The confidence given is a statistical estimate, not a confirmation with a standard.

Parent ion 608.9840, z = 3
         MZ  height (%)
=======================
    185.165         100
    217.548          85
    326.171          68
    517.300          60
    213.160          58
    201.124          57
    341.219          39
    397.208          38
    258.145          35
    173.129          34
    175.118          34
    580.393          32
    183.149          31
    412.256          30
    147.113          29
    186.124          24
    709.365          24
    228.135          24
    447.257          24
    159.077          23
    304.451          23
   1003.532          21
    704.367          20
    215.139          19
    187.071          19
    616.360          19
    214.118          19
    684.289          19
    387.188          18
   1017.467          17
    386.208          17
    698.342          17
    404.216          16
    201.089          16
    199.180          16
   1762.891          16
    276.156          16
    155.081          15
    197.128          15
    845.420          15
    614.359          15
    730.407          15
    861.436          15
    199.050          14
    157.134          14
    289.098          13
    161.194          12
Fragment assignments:
147.113	y1 +K
276.156	y2 +E
404.216	y3 +Q
517.300	y4 +L
616.360	y5 +V
730.407	y6 +N
845.420	y7 +D
1017.467	y9 +DG
213.160	b2 +LV
341.219	b3 +Q
412.256	b4 +A
258.145	y2-18
386.208	y3-18
387.188	y3-17
698.342	y13-18^2+
185.165	a2
326.171	PLD internal
397.208	APLD internal
Peptide candidates:
  LVQAPLDADGDNVLQEK (prob. 0.99)
Modifications: none
Elemental formula: C78H129N21O29
Monoisotopic mass: 1823.9265 Da
Precursor error: +2.0 ppm
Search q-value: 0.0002
Protein: Kinesin-like protein KIF23 (KIF23, Q02241)
Protein positions: 309-325
Species: Homo sapiens
Stretches of unproven order: L1-V2, P5-A8, D9-G10

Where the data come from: Taxon: Homo sapiens. Experimental condition: material: cells; extract: streptavidin pull-down of biotinylated proteins. The peptides come from proteins digested with trypsin. Instrument used: Q Exactive HF. Where isotope peaks gave a fragment's charge, it was converted to its singly charged m/z.